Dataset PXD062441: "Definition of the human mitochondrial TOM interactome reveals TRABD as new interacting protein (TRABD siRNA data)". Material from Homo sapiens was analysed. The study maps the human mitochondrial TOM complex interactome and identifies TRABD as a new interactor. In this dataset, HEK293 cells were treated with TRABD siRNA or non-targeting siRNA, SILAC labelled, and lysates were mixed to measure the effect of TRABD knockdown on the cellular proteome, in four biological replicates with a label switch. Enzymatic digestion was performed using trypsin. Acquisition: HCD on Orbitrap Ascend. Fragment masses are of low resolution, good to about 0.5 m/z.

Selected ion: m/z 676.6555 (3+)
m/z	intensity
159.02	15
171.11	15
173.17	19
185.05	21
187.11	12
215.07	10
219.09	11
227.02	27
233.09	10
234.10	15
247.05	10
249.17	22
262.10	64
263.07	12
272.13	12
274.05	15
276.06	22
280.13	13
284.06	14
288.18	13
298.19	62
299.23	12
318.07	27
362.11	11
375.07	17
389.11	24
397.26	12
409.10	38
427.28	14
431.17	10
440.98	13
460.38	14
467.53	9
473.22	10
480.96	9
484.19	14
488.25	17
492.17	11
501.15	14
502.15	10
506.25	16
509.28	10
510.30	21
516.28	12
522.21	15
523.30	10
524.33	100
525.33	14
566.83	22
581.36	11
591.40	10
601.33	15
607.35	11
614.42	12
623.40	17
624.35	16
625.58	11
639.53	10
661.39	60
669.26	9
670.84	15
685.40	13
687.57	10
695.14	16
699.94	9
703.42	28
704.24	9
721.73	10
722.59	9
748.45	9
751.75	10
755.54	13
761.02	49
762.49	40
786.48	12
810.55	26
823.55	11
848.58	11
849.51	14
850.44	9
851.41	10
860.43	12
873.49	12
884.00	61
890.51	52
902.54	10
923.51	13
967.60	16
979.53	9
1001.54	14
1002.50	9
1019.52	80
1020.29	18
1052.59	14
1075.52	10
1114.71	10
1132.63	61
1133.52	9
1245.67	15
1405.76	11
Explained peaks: 524.33 [y4], 1019.52 [y8], 262.10 [b2], 298.19 [y2], 1132.63 [y9], 884.00 [y14²⁺], 661.39 [y5], 890.51 [y7], 761.02 [y12²⁺], 762.49 [y6], 409.10 [b3], 703.42 [y11²⁺], 810.55 [y13²⁺], 566.83 [y9²⁺], 185.05 [y1], 510.30 [y8²⁺], 623.40 [y10²⁺ or b5], 1245.67 [y10], 234.10 [a2], 670.84 [precursor-H2O³⁺], 525.33 [y4 13C], 427.28 [y3], 873.49 [y7-NH3], 1405.76 [y11], 1133.52 [y9 13C]
Proposed peptide: TC[+57.0215]FVDC[+57.0215]LIEQTHPEIR[+10.0083]
Match confidence: near certain
Calculated monoisotopic mass: 2026.9480 Da; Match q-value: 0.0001; Protein match: 116 kDa U5 small nuclear ribonucleoprotein component (EFTUD2, Q15029); Location: 143-158; Order not shown by the fragments: T1-C2